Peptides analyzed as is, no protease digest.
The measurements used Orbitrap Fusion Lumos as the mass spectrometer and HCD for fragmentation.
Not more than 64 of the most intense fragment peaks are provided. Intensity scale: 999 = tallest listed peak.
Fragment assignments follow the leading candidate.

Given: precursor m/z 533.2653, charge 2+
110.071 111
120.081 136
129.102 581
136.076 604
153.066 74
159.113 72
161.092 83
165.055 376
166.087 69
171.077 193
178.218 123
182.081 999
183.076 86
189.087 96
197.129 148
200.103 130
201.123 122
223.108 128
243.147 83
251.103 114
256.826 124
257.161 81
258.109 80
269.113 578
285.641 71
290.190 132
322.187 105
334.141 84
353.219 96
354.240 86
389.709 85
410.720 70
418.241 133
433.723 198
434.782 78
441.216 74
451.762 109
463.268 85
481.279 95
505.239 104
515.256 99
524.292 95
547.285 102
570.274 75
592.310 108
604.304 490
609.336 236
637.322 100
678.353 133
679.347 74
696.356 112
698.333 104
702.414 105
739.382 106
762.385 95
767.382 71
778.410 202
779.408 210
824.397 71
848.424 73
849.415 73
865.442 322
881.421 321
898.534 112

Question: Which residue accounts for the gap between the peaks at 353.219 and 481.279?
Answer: The gap equals 128.060 and corresponds to glutamine (Q), which has a residue mass of 128.059.

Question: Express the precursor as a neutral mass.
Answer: The calculation (m/z − 1.00728) × 2 returns 1064.516 Da.

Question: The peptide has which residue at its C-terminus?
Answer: Tyrosine, symbol Y.

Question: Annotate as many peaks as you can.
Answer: y1 182.081, imm. Y 136.076, y2 269.113, b5 609.336, b7-H2O 779.408, b8-H2O++ 433.723, a2 197.129, b6-H2O 678.353, y2-H2O 251.103, b5-NH3 592.310, b3 353.219, b4 481.279, b4-H2O 463.268, b6-NH3 679.347

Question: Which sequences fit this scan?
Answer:
  (pyro)-QIKQQSTSY | 0.99

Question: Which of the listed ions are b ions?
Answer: b3, b4 and b5.

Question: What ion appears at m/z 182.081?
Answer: For m/z 182.081, the assignment is y1: the last residue (Y), charge 1+.

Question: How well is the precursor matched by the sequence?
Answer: Using the theoretical m/z of 533.2642, one obtains an error of +2.1 ppm.